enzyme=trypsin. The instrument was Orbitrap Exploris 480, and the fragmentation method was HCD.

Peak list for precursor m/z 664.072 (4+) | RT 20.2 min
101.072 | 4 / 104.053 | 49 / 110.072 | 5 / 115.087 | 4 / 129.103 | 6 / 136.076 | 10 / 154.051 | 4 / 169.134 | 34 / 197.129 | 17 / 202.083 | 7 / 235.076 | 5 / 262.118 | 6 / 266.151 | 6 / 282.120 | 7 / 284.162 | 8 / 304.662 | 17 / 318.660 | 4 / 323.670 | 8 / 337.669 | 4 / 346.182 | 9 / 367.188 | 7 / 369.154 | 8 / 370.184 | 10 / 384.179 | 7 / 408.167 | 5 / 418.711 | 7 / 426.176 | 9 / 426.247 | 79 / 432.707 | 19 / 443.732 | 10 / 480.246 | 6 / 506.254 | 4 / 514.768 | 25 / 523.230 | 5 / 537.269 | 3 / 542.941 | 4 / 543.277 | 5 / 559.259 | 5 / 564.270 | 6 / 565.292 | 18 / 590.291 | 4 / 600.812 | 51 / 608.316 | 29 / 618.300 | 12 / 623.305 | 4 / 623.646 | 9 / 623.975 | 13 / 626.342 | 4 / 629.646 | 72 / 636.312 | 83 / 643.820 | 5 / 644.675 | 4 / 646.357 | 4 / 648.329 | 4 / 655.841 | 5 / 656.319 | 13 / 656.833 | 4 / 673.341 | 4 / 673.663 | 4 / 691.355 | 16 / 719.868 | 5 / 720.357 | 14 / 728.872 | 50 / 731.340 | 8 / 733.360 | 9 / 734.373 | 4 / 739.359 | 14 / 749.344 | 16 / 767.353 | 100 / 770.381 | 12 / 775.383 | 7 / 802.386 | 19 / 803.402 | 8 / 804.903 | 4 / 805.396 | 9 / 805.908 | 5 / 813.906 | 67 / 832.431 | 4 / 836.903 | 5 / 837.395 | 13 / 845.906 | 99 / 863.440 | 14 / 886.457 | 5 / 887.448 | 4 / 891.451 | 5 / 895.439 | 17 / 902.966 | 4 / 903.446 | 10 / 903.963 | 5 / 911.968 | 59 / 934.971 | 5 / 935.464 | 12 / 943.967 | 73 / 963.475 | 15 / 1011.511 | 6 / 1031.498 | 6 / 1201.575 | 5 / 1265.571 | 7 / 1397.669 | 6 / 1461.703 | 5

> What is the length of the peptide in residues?
The peptide has 25 residues.

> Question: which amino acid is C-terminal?
Arginine, R.

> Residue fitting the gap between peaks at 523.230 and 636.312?
Gap of 113.082 observed, consistent with residue mass 113.084 for leucine or isoleucine (L/I).

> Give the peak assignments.
426.247 y4+, 514.768 y9++, 565.292 y10++, 600.812 y11++, 728.872 y13++, 802.386 y14++, 845.906 y15++, 564.270 y15+++, 895.439 y16++, 943.967 y17++, 629.646 y17+++, 282.120 b3+, 369.154 b4+, 426.176 b5+, 523.230 b6+, 262.118 b6++, 636.312 b7+, 318.660 b7++, 767.353 b8+, 384.179 b8++, 432.707 b9++, 963.475 b10+, 1011.511 y9-NH3+, 506.254 y9-NH3++, 655.841 y12-H2O++, 719.868 y13-H2O++, 720.357 y13-NH3++, 813.906 y15-CH4SO++, 836.903 y15-H2O++, 837.395 y15-NH3++, 863.440 y16-CH4SO++, 911.968 y17-CH4SO++, 408.167 b5-H2O+, 618.300 b7-H2O+, 749.344 b8-H2O+, 608.316 a7+, 739.359 a8+, 169.134 PV-CO internal, 197.129 PV internal, 235.076 SM(+15.99) internal, 266.151 PVS-H2O internal, 284.162 PVS internal, 559.259 PVSM(+15.99)Q internal, 101.072 immonium Q, 104.053 immonium M, 110.072 immonium H

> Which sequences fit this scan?
GSHSGPLMPVSM(+15.99)QQATPSRFDGPPR, 0.99

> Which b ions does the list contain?
b3, b4, b5, b6, b7, b8, b9 and b10.

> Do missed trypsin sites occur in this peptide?
The chain stayed uncut after R19, which makes 1.

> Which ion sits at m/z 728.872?
m/z 728.872, ion y13++, the last 13 residues (QQATPSRFDGPPR), charge 2+.

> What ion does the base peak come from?
The ion b8+ gives the peak at m/z 767.353; it corresponds to the first 8 residues (GSHSGPLM), charge 1+.